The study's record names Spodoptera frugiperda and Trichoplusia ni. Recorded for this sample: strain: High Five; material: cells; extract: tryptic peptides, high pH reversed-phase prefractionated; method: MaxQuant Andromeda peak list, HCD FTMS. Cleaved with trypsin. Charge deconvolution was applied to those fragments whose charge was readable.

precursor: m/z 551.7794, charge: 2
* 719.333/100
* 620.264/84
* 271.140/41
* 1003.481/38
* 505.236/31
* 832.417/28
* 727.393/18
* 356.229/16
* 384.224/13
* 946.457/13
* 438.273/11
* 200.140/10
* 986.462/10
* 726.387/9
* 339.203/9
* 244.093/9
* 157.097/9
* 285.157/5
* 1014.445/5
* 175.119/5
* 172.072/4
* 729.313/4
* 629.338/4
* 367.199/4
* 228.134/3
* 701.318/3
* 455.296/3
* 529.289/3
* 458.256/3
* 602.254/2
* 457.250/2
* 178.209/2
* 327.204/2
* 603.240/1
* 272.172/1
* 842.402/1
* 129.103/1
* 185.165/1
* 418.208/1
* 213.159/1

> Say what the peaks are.
129.103  a2
157.097  b2
172.072  GN internal
175.119  y1
185.165  LV-CO internal
200.140  NL-CO internal
213.159  LV internal
228.134  NL internal
244.093  NE internal
271.140  b3
285.157  GNL internal
327.204  NLV internal
356.229  a4
367.199  b4-NH3
384.224  b4
418.208  y3
505.236  y4
602.254  y5-H2O
603.240  y5-NH3
620.264  y5
701.318  y6-H2O
719.333  y6
832.417  y7
946.457  y8
986.462  y9-NH3
1003.481  y9

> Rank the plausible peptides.
VGNLVDSNER, secure, 99%

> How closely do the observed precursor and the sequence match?
Calc. m/z 551.7780, error +2.5 ppm.

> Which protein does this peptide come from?
Eukaryotic translation initiation factor 3 subunit C (LOC118274724, A0A2H1V5U3, Spodoptera frugiperda), residues 827 to 836 (other genes whose proteins hold it: 1).

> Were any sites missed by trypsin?
None present.

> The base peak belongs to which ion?
m/z 719.333 is assigned as y6, that is, the last 6 residues (VDSNER), charge 1+.